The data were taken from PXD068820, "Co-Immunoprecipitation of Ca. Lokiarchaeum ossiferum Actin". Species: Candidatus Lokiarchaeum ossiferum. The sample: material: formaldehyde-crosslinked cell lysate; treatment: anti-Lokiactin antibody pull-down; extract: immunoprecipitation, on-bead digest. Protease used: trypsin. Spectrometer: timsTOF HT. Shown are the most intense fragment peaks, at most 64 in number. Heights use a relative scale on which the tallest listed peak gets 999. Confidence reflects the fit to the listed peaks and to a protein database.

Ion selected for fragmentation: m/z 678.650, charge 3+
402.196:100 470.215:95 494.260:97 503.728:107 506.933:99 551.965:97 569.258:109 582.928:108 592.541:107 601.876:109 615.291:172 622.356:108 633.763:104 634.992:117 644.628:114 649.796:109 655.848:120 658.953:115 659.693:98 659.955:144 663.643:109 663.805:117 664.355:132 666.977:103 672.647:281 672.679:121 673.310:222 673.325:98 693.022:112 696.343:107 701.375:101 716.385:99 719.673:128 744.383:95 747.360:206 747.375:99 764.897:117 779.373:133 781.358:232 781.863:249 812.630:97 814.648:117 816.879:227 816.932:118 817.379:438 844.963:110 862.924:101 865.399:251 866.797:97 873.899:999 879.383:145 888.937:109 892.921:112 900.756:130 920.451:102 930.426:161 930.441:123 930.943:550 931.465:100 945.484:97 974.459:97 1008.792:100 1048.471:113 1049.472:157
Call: SSINAFHTQWDGEEWVK [90%]
Modifications: none
Chemical formula: C92H128N24O29
Share of listed intensity explained: 36%
Bond coverage: 6 of 16
From protein: IFT52 GIFT domain-containing protein (NEF87_003756, A0ABY6HVC1)
Species: Candidatus Lokiarchaeum
Neutral mass: 2032.928 Da
Order not fixed by the main ion series: F6-Q9, W10-D11, G12-K17
Peak identities:
402.196: b(4)+
470.215: internal NAFH
663.805: b(12)-H2O++
672.647: parent-H2O+++
673.325: y(5)-NH3+
747.360: y(6)+
781.358: y(12)++
781.863: y(12)++ isotope
816.879: y(13)++
817.379: y(13)++ isotope
865.399: y(14)-NH3++
873.899: y(14)++
930.441: y(15)++
1048.471: y(8)+